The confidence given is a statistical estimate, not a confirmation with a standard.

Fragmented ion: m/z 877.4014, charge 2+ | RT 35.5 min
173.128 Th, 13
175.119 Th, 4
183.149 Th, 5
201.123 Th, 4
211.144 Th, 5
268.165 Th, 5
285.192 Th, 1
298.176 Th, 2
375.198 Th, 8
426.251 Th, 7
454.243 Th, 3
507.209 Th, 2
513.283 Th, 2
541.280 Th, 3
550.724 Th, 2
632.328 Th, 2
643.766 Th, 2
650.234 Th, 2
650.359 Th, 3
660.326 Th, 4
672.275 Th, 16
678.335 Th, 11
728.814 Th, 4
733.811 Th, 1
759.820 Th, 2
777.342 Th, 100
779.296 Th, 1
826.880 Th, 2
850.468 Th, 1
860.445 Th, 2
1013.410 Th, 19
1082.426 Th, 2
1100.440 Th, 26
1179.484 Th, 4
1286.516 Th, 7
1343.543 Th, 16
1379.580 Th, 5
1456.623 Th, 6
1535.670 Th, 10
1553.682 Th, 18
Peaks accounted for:
777.342 → y13^2
1100.440 → y9
1013.410 → y8
1553.682 → y13
672.275 → y11^2
1343.543 → y11
173.128 → a2
678.335 → int. PLGWSH
1535.670 → y13-18
375.198 → y3
1286.516 → y10
1456.623 → y12
268.165 → int. PLG
183.149 → int. PL-28
211.144 → int. PL
175.119 → y1
201.123 → b2
728.814 → y12^2
454.243 → int. PLGW
541.280 → int. PLGWS
507.209 → y8^2
643.766 → y10^2
826.880 → y14^2
298.176 → b3
1082.426 → y9-18
860.445 → b8-18
550.724 → y9^2
779.296 → y6
Top hit: TVPLGWSHPEC[Carbamidomethyl]DAER, 0.99
Mods: carbamidomethylation on C11 | Formula: C75H112N22O25S | Calculated monoisotopic mass: 1752.7890 Da | Share of listed intensity explained: 90% | Backbone bonds with an ion: 10 of 14 | From protein: 3-phytase (SMACR_02975, A0A8S8ZYR7) | Residues: 551-565 | Observed mass: 1752.788 Da | Residues the ladder does not order: H8-P9, E10-D12, A13-E14

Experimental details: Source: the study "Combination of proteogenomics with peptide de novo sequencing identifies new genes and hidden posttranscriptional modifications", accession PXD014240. Species: Sordaria macrospora. Recorded for this sample: strain: R19027 (wild type); genotype: wild type; genome: PRJNA391581; material: mycelium; time: 7 days; medium: BMM liquid medium; method: trypsin digestion, pH 8. Protease: trypsin.